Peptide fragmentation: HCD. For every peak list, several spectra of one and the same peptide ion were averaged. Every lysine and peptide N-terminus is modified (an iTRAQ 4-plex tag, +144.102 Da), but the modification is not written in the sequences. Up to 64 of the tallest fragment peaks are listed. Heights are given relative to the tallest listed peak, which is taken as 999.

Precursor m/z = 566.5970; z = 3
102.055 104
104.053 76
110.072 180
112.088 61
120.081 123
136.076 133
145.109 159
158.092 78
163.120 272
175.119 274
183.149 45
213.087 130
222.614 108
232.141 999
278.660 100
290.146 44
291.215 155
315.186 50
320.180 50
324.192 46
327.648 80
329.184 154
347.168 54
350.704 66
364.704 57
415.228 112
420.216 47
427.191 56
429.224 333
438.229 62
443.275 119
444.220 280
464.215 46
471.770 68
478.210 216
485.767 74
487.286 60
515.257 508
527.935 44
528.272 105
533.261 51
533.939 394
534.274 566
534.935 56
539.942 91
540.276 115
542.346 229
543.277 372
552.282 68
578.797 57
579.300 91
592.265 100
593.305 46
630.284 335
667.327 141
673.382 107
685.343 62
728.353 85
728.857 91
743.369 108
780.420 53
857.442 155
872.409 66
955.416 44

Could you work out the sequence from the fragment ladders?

A precursor at m/z 566.5970 with charge 3+ means a neutral mass of 1696.769 Da.

y series read C-terminus first; origin at water plus a proton (19.018):
y1 175.119: +156.101 = R
y2 232.141: +57.022 = G
y3 347.168: +115.027 = D
y4 444.220: +97.052 = P
y5 515.257: +71.037 = A
y6 630.284: +115.027 = D
y7 743.369: +113.085 = L/I
y8 872.409: +129.040 = E
Remainder from the last y ion to MH+: 825.37 = a gap that this step does not resolve

Stepping through the b ions from the N-terminus, beginning from a proton (1.007):
b2 487.286: +486.279 = a gap that fits R + W, after taking off the terminal +144.10 (order open)
b? 955.416: +468.130 = a gap that this step does not resolve

b 487.286 plus y 872.409 differs from the neutral mass plus two protons by 339.09 = a gap that this step does not resolve

Reading, N- to C-terminus: {486.279}{339.09}ELDAPDGR (unresolved stretches are given as masses). Read L as L or I.

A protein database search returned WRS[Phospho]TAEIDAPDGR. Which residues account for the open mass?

Gap 486.279 -> [iTRAQ4plex]-WR (486.282)
Gap 339.09 -> S[Phospho]TA (339.083)
The whole peptide comes to 1696.769 Da, against 1696.769 measured.

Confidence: strong
Alternatives: WRST[Phospho]AEIDAPDGR - very weak
Identified fragments (best match):
| m/z | ion |
|---|---|
| 175.119 | y1 |
| 232.141 | y2 |
| 347.168 | y3 |
| 444.220 | y4 |
| 222.614 | y4²⁺ |
| 515.257 | y5 |
| 630.284 | y6 |
| 743.369 | y7 |
| 872.409 | y8 |
| 487.286 | b2 |
| 327.648 | b3²⁺ |
| 955.416 | b6 |
| 478.210 | b6²⁺ |
| 592.265 | b8²⁺ |
| 158.092 | y1-NH3 |
| 427.191 | y4-NH3 |
| 278.660 | b3-H3PO4²⁺ |
| 329.184 | b4-H3PO4²⁺ |
| 364.704 | b5-H3PO4²⁺ |
| 857.442 | b6-H3PO4 |
| 429.224 | b6-H3PO4²⁺ |
| 485.767 | b7-H3PO4²⁺ |
| 543.277 | b8-H3PO4²⁺ |
| 578.797 | b9-H3PO4²⁺ |
| 533.939 | precursor-H3PO4³⁺ |
| 213.087 | internal-PD |
| 102.055 | imm E |
| 112.088 | imm R-NH3 |
| 145.109 | cleaved tag |
| 534.274 | precursor-H3PO4³⁺ isotope |